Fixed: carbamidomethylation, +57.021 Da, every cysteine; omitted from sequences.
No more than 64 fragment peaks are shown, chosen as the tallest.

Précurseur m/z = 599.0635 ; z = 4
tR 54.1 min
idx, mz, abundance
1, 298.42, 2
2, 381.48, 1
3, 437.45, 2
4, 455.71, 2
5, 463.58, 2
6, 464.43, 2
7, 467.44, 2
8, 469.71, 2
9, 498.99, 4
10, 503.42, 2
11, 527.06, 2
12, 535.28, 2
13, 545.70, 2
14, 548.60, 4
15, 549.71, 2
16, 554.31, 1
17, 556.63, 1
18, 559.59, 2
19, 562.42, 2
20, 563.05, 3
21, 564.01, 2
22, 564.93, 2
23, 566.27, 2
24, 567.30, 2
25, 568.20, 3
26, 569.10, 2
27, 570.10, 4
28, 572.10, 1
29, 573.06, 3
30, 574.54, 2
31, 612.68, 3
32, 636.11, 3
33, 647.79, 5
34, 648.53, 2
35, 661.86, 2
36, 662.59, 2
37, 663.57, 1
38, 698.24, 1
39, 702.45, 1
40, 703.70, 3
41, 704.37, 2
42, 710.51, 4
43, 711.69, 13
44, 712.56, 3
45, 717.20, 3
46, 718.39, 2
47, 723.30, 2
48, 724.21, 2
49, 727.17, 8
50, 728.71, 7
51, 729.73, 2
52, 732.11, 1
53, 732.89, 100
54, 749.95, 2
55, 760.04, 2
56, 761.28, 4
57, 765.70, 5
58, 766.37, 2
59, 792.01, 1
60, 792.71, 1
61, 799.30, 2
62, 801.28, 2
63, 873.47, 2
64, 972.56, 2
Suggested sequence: VVSYRVPHNAAVQVYDYREK
Posterior probability: 99%
Modifications: none
Precursor error: -1.6 ppm
Matched intensity: 9%
Protein: Major vault protein (MVP, Q3SYU9)
Residues: 457-476
Species: Bos taurus
Observed mass: 2392.225 Da
Order not shown by the fragments: V1-V6, P7-A10, A11-Q13, V14-Y15, D16-K20
Explained peaks:
m/z 710.51: y5+
m/z 636.11: y10++
m/z 704.37: b6+
m/z 562.42: b10++
m/z 711.69: b13++

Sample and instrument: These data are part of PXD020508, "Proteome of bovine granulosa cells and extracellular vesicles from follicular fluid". Organism(s): Bos taurus. Recorded for this sample: material: follicular fluid extracellular vesicles; setting: small antral follicles 3-6 mm; extract: SDS-PAGE 10 bands, in-gel trypsin digest. Protease for the digest: trypsin. The mass spectrometer was LTQ Orbitrap Velos. Fragments were measured at unit resolution, so match them within 0.5 m/z.